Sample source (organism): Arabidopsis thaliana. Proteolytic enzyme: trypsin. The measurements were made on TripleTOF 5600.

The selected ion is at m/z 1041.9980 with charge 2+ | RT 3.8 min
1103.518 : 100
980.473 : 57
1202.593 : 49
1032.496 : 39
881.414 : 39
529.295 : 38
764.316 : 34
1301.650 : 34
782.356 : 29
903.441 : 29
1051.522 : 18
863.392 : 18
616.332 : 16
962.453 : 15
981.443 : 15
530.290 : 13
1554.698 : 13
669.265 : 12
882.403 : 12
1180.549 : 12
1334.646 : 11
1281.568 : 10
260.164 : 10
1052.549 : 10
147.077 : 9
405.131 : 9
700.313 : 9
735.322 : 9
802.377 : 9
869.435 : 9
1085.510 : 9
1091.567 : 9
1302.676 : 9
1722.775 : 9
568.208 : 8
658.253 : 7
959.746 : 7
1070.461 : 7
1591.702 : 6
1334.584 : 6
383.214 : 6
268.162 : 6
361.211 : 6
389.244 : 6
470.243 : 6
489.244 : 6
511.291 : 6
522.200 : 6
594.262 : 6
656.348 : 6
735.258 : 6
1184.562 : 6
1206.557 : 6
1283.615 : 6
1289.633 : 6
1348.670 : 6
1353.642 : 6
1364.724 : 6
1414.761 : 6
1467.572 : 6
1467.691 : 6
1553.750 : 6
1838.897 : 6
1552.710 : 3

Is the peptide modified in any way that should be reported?
Yes, the peptide has oxidation on M3.

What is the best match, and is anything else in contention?
GAM(+15.99)EYTIVVAETADSPATLQ
Confidence in the match: confident
Not ruled out: none

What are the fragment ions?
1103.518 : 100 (y11)
980.473 : 57 (b9)
1202.593 : 49 (y12)
1032.496 : 39 (y10)
881.414 : 39 (b8)
529.295 : 38 (y5)
764.316 : 34 (b7-H2O)
1301.650 : 34 (y13)
782.356 : 29 (none)
903.441 : 29 (y9)
1051.522 : 18 (b10)
863.392 : 18 (b8-H2O)
616.332 : 16 (y6)
962.453 : 15 (b9-H2O)
981.443 : 15 (none)
530.290 : 13 (none)
1554.698 : 13 (b15)
669.265 : 12 (b6)
882.403 : 12 (none)
1180.549 : 12 (b11)
1334.646 : 11 (b13-H2O)
1281.568 : 10 (none)
260.164 : 10 (y2)
1052.549 : 10 (none)
147.077 : 9 (y1)
405.131 : 9 (none)
700.313 : 9 (none)
735.322 : 9 (none)
802.377 : 9 (none)
869.435 : 9 (none)
1085.510 : 9 (y11-H2O)
1091.567 : 9 (none)
1302.676 : 9 (none)
1722.775 : 9 (b17)
568.208 : 8 (b5)
658.253 : 7 (none)
959.746 : 7 (none)
1070.461 : 7 (none)
1591.702 : 6 (none)
1334.584 : 6 (none)
383.214 : 6 (none)
268.162 : 6 (none)
361.211 : 6 (y3)
389.244 : 6 (none)
470.243 : 6 (none)
489.244 : 6 (none)
511.291 : 6 (y5-H2O)
522.200 : 6 (none)
594.262 : 6 (none)
656.348 : 6 (none)
735.258 : 6 (none)
1184.562 : 6 (y12-H2O)
1206.557 : 6 (none)
1283.615 : 6 (none)
1289.633 : 6 (none)
1348.670 : 6 (none)
1353.642 : 6 (none)
1364.724 : 6 (none)
1414.761 : 6 (y14)
1467.572 : 6 (none)
1467.691 : 6 (b14)
1553.750 : 6 (none)
1838.897 : 6 (none)
1552.710 : 3 (none)